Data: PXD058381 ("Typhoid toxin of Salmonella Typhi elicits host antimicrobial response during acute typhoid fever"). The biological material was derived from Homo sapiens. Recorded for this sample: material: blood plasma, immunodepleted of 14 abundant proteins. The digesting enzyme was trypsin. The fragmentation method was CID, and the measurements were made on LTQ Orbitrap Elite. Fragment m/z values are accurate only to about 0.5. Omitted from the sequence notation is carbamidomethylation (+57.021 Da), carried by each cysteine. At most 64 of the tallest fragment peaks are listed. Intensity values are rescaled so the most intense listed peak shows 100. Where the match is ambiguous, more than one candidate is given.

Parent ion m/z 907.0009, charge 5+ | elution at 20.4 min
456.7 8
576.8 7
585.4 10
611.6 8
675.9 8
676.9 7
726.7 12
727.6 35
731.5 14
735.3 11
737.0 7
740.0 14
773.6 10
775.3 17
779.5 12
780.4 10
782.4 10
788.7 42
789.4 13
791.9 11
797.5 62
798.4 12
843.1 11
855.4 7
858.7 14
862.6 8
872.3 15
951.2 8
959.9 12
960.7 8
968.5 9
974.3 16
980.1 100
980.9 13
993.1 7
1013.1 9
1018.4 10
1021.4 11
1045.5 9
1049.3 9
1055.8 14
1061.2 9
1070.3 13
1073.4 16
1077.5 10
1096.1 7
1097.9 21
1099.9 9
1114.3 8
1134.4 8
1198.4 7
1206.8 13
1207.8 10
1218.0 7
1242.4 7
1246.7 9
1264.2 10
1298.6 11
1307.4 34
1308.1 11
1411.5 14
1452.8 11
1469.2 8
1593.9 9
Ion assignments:
ion	m/z
y6+	775.3
y7++	456.7
y9+	1070.3
y10++	585.4
y11+	1298.6
y22+++	843.1
y23++	1307.4
y26++	1469.2
y26+++	980.1
y27+++	1018.4
y28+++	1061.2
b11++	611.6
b12++	675.9
b13++	740.0
b14++	797.5
b22++	1218.0
b25++ or y25-H2O++	1411.5
y13+ or b39+++	1452.8
Top hit: HSQGLRDQGNQEQDPNISNGEEEEEKEPGEVGTHNDNQER at M+1, probability 60%; alternatively HSQGLRDQGNQEQDPNISN(+0.98)GEEEEEKEPGEVGTHNDNQER, probability 20%; alternatively anything else, probability 20%